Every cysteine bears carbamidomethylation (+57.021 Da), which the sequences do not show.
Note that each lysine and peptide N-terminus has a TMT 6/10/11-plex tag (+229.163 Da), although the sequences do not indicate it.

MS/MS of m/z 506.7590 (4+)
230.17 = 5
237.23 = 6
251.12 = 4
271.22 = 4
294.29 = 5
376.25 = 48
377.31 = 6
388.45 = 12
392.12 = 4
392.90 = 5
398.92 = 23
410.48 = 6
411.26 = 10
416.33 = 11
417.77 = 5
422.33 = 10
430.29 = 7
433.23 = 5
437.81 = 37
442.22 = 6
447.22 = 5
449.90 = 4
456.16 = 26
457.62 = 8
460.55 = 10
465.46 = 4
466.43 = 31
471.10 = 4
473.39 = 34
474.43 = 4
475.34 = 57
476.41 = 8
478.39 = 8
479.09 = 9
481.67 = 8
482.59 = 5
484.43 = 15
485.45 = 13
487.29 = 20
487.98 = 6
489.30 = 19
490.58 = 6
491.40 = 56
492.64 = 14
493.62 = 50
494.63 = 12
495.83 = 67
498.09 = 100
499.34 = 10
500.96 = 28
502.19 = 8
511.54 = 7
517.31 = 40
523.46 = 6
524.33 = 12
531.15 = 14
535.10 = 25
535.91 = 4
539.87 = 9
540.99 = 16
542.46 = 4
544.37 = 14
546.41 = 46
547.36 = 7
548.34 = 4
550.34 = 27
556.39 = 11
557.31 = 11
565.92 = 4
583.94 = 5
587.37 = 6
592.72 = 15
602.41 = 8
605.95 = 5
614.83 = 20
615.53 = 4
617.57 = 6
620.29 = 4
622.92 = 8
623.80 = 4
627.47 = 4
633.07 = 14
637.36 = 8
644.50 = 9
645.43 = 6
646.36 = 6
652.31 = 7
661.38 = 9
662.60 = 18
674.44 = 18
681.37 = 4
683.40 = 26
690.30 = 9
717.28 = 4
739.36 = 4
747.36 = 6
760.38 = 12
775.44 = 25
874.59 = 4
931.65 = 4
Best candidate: SLTNDWEDHLAVK, carrying a calcium ion in place of two protons (+37.947 Da) at an undetermined site
Estimated confidence: 90%
Precursor neutral mass: 2023.007 Da
Annotation: 475.34 = y2; 376.25 = y1; 546.41 = y3; 683.40 = b9^2; 775.44 = b11^2; 398.92 = y5^2; 614.83 = b8^2; 674.44 = b9-H2O^2; 633.07 = y8^2; 760.38 = b5; 539.87 = y7^2; 690.30 = y9^2; 476.41 = y2 iso1; 547.36 = y3 iso1; 430.29 = b2; 377.31 = y1 iso1; 747.36 = y10^2

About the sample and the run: The sample was prepared from Homo sapiens. Experimental condition: fraction: 2. The digest was prepared with trypsin. Instrument used: Orbitrap Fusion Lumos. Fragmentation used: CID. Fragments were measured at unit resolution, so match them within 0.5 m/z.